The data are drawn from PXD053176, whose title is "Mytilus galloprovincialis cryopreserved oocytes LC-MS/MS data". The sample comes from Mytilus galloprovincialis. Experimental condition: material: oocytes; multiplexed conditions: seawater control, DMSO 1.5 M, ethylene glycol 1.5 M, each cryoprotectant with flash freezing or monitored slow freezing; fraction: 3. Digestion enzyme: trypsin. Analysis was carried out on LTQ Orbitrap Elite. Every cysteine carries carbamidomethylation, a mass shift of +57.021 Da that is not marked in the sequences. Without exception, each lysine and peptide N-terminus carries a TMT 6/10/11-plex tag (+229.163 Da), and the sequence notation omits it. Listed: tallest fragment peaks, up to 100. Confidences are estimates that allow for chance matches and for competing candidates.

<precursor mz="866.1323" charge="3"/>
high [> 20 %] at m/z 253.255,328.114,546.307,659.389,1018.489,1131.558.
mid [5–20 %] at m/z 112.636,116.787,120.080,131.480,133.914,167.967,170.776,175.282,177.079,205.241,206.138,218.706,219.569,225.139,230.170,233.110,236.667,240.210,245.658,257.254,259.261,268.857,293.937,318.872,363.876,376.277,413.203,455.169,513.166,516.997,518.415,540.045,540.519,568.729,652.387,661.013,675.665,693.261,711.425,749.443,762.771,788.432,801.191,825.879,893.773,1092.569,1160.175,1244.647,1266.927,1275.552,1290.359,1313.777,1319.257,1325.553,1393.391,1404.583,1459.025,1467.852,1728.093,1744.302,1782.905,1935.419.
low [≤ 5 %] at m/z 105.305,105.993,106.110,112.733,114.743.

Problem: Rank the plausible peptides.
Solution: GTGTIEDDLIIFPDDIEFK
Reliability: very strong, 99%

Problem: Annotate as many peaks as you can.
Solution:
120.08 imm(F)
230.17 intact tag
328.11 int(PDD)
376.28 y1
546.31 b4
652.39 y3
659.39 b5
788.43 b6
1018.49 b8
1092.57 y7
1131.56 b9
1244.65 b10

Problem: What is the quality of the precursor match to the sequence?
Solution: The error is +1.0 ppm relative to the theoretical m/z of 866.1315.

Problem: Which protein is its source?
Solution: Proteasomal ubiquitin receptor ADRM1 (MGAL_10B066593, A0A8B6FA13), residues 60 to 78.

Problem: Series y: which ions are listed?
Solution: y1, y3 and y7.